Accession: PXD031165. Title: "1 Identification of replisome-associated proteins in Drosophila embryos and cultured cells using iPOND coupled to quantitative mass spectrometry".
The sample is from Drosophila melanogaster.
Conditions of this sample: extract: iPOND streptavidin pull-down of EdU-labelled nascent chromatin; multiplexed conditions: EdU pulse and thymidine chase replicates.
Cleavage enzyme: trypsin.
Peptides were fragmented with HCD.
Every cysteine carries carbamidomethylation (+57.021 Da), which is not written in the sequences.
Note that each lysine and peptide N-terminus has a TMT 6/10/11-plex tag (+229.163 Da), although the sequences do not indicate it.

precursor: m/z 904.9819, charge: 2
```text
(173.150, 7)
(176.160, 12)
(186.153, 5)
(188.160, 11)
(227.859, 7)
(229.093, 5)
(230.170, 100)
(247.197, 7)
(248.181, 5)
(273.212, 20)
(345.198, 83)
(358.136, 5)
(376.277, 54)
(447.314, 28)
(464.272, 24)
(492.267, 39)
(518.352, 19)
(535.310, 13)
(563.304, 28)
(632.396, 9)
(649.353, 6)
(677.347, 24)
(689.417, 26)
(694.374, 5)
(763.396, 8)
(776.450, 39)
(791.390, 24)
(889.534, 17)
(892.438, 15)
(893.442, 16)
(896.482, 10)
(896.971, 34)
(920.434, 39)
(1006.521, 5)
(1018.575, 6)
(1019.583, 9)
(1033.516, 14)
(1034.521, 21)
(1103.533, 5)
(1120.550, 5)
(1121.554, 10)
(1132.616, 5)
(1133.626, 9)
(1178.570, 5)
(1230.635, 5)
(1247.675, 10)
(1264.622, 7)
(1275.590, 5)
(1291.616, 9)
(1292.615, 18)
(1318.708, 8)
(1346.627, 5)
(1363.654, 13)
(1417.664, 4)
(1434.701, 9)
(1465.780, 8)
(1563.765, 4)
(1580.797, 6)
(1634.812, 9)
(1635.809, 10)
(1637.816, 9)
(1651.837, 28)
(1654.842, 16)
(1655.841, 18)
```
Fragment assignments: NN internal 229.09 | whole tag 230.17 | b1 345.20 | NNE internal 358.14 | y1 376.28 | y2 447.31 | a2 464.27 | b2 492.27 | y3 518.35 | a3 535.31 | b3 563.30 | y4 632.40 | a4 649.35 | b4 677.35 | y5 689.42 | a5 763.40 | y6 776.45 | b5 791.39 | y7 889.53 | a6 892.44 | a6 M+1 893.44 | b6 920.43 | y8 1018.58 | b7 1033.52 | b8-NH3 1103.53 | b8 1120.55 | y9 1132.62 | b10 1291.62
Ranked matches: {"DFANNELSGNAAK": "99%"}
PTMs: only the fixed ones
Calculated mass: 1807.9470 Da
Error: +1.2 ppm
Bond coverage: 12 of 12
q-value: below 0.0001
Organism: Drosophila melanogaster
Precursor neutral mass: 1807.949 Da
Residues the ladder does not order: none